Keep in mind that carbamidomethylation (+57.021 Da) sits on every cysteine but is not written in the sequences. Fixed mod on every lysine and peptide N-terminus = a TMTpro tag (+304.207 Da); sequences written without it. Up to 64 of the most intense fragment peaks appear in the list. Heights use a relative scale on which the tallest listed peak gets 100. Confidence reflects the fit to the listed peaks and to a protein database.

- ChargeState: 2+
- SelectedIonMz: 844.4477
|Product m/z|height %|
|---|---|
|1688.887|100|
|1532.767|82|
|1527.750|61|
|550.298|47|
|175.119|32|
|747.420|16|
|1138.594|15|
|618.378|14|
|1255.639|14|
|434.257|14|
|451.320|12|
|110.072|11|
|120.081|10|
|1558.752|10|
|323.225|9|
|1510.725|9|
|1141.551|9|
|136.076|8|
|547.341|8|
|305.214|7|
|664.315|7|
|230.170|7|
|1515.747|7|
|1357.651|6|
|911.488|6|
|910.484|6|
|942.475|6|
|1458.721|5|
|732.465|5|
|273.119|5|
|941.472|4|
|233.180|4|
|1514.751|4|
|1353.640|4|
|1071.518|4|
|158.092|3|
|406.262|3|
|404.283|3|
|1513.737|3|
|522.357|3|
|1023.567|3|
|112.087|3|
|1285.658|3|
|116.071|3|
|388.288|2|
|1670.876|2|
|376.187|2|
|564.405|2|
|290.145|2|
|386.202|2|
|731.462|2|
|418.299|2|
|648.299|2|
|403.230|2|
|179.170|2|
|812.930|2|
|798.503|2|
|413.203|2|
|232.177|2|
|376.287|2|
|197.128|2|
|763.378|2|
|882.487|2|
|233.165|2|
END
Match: ELAEYIDFLDR (very strong, 99%)
Modified residues: only the fixed ones
Theoretical neutral mass: 1686.8789 Da
Matched intensity: 36%
Bonds covered: 10 of 10
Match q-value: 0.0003
Protein match: Fucosyltransferase (FUT11, A0A9F5J1Y3)
Neutral mass: 1686.881 Da
Ions assigned:
imm. R-NH3 112.087
imm. F 120.081
imm. Y 136.076
y1-NH3 158.092
y1 175.119
y2-NH3 273.119
y2 290.145
intact tag 305.214
int(IDF) 376.187
y3-NH3 386.202
y3 403.230
a1 406.262
b1 434.257
b2 547.341
y4 550.298
b3 618.378
y5-NH3 648.299
b4 747.420
a5 882.487
b5 910.484
b5 13C 911.488
y7 941.472
b6 1023.567
b7 1138.594
y9 1141.551
b8 1285.658

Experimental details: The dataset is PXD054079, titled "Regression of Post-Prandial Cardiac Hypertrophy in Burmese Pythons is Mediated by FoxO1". Species sampled: Python bivittatus. Sample details: material: heart ventricle tissue; mixed: pooled feeding timepoints (TMT multiplex). Peptides were produced with trypsin as the protease. Spectra from Q Exactive HF-X. These are deconvoluted peaks, so an ion of higher charge, the precursor included, can appear at its 1+ m/z.